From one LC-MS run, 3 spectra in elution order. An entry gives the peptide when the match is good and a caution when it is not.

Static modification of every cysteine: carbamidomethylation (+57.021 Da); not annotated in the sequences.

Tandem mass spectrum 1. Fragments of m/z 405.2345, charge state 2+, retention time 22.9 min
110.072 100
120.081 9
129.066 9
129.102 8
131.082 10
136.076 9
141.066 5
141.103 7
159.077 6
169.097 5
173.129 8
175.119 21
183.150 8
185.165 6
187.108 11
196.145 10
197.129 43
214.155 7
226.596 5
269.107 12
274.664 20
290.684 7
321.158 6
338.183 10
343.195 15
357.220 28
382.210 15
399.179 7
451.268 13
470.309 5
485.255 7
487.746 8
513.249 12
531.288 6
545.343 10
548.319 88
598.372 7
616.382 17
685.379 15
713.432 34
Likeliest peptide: none found

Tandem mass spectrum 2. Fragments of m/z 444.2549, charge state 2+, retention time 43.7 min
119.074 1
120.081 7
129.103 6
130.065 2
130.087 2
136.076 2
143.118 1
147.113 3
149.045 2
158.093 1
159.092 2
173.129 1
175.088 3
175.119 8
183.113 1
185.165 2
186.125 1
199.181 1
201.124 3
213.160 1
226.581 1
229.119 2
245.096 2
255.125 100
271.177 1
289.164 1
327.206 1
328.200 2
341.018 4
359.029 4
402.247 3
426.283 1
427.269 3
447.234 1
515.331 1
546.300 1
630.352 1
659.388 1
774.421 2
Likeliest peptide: LDLVNWK
Certainty: 0.85
Next best: none
Intensity explained: 13%
Cleavages seen: 5 of 6
Fragment assignments: [(129.103, "y1-H2O"), (130.087, "y1-NH3"), (147.113, "y1"), (159.092, "Imm-W"), (201.124, "a2"), (229.119, "b2"), (447.234, "y3"), (546.300, "y4"), (659.388, "y5"), (774.421, "y6")]

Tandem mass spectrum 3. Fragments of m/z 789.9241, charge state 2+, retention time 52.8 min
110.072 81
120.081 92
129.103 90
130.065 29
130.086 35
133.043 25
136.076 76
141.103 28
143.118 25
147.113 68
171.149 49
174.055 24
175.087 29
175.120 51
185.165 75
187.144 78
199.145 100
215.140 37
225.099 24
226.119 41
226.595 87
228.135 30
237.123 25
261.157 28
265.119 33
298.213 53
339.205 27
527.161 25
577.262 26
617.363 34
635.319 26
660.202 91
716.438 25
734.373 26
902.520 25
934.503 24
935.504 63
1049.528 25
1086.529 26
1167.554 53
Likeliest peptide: IGSTGNFWVASVVNK
Certainty: 0.85
Next best: none
Intensity explained: 23%
Cleavages seen: 5 of 14
Fragment assignments: [(120.081, "Imm-F"), (129.103, "y1-H2O"), (130.086, "y1-NH3"), (143.118, "a2"), (147.113, "y1"), (261.157, "y2"), (617.363, "y6"), (716.438, "y7"), (902.520, "y8")]

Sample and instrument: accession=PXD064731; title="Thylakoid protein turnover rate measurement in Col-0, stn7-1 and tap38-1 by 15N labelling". The sample was prepared from Arabidopsis thaliana. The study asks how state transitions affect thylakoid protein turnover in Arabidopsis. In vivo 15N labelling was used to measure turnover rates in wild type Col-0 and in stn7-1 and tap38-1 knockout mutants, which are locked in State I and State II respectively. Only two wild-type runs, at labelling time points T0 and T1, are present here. Recorded for this sample: strain: Col-0; genotype: wild type; treatment: 15N metabolic labelling. Protein cleavage by trypsin. Fragmentation by HCD; spectra measured on Orbitrap Exploris 240.